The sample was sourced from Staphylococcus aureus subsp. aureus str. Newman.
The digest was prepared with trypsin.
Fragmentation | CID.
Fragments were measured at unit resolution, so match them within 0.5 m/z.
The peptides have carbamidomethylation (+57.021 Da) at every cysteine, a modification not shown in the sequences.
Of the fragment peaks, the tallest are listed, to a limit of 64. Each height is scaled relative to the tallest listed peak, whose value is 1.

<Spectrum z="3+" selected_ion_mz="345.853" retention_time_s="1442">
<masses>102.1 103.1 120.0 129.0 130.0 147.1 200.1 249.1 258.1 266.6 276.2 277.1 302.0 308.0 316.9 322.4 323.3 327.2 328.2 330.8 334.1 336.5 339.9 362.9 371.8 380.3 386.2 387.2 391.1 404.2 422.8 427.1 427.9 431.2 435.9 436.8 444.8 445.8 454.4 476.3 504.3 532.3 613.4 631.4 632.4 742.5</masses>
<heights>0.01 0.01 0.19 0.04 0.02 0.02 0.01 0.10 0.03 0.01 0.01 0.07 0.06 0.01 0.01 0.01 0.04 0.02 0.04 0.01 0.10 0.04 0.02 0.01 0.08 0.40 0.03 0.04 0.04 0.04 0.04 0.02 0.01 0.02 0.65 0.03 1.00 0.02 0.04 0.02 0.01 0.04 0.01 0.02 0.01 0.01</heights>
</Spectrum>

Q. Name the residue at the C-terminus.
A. Lysine (K)

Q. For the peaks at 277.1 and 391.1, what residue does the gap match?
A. Here the gap is 114.0, a match for asparagine (N) with its residue mass of 114.0.

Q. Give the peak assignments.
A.
y7++ 444.8
y7-H2O++ 435.9
y6++ 380.3
immonium F 120.0
a2+ 249.1
b6-H2O++ or y6-NH3++ 371.8
b2+ 277.1
y1-H2O+ 129.0
y3+ 404.2
y5++ 323.3
y3-NH3+ 387.2
b3+ 391.1
y4+ 532.3
y3-H2O+ 386.2
y1+ 147.1

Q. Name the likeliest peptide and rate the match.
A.
1. FENLKQEK, high, 99%